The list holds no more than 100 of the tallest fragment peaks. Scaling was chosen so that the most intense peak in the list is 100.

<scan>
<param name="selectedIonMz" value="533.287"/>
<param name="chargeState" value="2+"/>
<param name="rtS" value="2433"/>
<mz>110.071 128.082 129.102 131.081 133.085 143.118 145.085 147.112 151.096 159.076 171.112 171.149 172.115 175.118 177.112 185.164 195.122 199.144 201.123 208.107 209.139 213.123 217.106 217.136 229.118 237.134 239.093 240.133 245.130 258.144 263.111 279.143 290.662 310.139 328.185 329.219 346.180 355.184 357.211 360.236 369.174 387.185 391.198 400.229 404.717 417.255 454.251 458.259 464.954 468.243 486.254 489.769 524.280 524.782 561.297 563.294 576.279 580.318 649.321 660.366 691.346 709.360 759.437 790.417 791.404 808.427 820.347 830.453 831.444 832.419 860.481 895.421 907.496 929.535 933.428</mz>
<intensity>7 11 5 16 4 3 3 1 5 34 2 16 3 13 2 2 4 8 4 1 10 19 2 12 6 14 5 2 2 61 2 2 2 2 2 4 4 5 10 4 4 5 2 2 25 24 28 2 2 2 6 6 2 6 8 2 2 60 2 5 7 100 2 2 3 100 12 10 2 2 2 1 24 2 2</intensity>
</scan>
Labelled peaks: 175.118 (y1), 360.236 (y3), 417.255 (y4), 580.318 (y5), 290.662 (y5^2), 709.360 (y6), 355.184 (y6^2), 808.427 (y7), 404.717 (y7^2), 907.496 (y8), 454.251 (y8^2), 489.769 (y9^2), 159.076 (b2), 258.144 (b3), 357.211 (b4), 486.254 (b5), 649.321 (b6), 400.229 (y4-NH3), 563.294 (y5-NH3), 691.346 (y6-H2O), 346.180 (y6-H2O^2), 790.417 (y7-H2O), 791.404 (y7-NH3), 240.133 (b3-H2O), 468.243 (b5-H2O), 131.081 (a2), 329.219 (a4), 458.259 (a5), 524.280 (p-H2O^2), 143.118 (internal AV-CO), 171.112 (internal AV), 171.149 (internal VV-CO), 199.144 (internal VV), 201.123 (internal VE-CO), 229.118 (internal VE), 328.185 (internal VVE)
Candidate peptides:
- SAVVEYGGKR: 0.99
Formula: C46H76N14O15
Calculated monoisotopic mass: 1064.5615 Da
Backbone bonds with an ion: 8 of 9
Taxon: Homo sapiens
Measured neutral mass: 1064.559 Da
Order not fixed by the main ion series: G8-K9

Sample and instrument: Sample species: Homo sapiens. The fragments were produced by HCD.